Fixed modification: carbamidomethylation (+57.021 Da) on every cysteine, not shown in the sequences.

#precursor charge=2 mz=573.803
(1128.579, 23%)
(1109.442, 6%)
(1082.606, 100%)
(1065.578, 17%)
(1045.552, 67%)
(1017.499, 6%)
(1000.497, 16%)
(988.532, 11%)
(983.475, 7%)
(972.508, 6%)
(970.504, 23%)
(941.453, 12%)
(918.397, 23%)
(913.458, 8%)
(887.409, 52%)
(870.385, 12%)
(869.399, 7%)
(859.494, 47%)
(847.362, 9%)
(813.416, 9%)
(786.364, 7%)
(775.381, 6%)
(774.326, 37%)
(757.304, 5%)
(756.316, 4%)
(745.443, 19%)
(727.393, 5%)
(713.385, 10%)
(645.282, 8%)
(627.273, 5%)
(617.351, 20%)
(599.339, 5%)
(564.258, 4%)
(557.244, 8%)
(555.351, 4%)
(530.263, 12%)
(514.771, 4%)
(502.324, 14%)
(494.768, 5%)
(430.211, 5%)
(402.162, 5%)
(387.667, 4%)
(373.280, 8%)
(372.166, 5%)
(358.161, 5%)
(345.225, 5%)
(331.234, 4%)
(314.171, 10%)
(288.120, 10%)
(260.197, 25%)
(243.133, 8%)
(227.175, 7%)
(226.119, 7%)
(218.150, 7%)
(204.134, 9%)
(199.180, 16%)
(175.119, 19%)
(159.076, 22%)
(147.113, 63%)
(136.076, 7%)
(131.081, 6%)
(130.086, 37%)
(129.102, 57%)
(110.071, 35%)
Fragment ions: 147.113 [y1 +K], 260.197 [y2 +L], 373.280 [y3 +L], 502.324 [y4 +E], 617.351 [y5 +D], 745.443 [y6 +K], 859.494 [y7 +N], 988.532 [y8 +E], 494.768 [y8^2], 1045.552 [y9 +G], 159.076 [b2 +TG], 288.120 [b3 +E], 402.162 [b4 +N], 645.282 [b6 +KD], 774.326 [b7 +E], 387.667 [b7^2], 887.409 [b8 +L], 1000.497 [b9 +L], 129.102 [y1-H2O], 130.086 [y1-NH3], 599.339 [y5-H2O], 514.771 [y9-NH3^2], 627.273 [b6-H2O], 756.316 [b7-H2O], 757.304 [b7-NH3], 869.399 [b8-H2O], 870.385 [b8-NH3], 983.475 [b9-NH3], 131.081 [a2], 199.180 [int LL-CO], 227.175 [int LL], 243.133 [int EL], 358.161 [int DEL]
Peptide call: TGENKDELLK [99%]
Modified residues: none
Molecular formula: C48H83N13O19
Matched intensity: 60%
Bonds covered: 9 of 9
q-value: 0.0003

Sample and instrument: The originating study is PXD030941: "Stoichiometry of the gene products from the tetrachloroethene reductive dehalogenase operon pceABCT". Digestion enzyme: trypsin. Which instrument? Orbitrap Exploris 480.